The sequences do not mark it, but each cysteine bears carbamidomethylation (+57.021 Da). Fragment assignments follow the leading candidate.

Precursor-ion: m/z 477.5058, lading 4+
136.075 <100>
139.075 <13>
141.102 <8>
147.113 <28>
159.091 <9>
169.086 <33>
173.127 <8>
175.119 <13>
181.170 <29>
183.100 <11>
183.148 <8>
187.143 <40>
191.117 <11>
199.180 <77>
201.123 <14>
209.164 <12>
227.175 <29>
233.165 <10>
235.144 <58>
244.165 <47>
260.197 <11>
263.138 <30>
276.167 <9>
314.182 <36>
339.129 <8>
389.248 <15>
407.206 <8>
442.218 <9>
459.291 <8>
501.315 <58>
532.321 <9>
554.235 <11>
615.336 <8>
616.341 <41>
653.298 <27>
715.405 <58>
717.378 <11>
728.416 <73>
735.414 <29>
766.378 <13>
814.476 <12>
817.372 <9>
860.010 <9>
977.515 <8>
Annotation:
147.11 → y1
244.17 → y2
501.32 → y4
616.34 → y5
715.41 → y6
814.48 → y7
314.18 → b3
136.08 → immonium Y
ID: KANPGSDFIYVVDTRPK (prob. 99%)
Molecular formula: C86H135N23O26
Monoisotopic mass: 1905.9949 Da
Share of listed intensity explained: 36%
Backbone bonds with an ion: 7 of 16
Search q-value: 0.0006
Protein's organism: Mus musculus
Observed mass: 1905.994 Da
Order not fixed by the main ion series: K1-N3, P4-Y10, T14-R15

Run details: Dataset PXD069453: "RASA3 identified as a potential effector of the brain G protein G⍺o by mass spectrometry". Species sampled: Mus musculus. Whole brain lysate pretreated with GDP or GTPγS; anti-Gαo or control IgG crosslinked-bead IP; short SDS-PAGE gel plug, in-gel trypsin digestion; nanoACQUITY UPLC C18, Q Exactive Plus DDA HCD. Conditions of this sample: material: whole brain lysate immunoprecipitate; treatment: control IgG IP; extract: gel plug in-gel tryptic digest. The digestion used trypsin. Measured on Q Exactive Plus.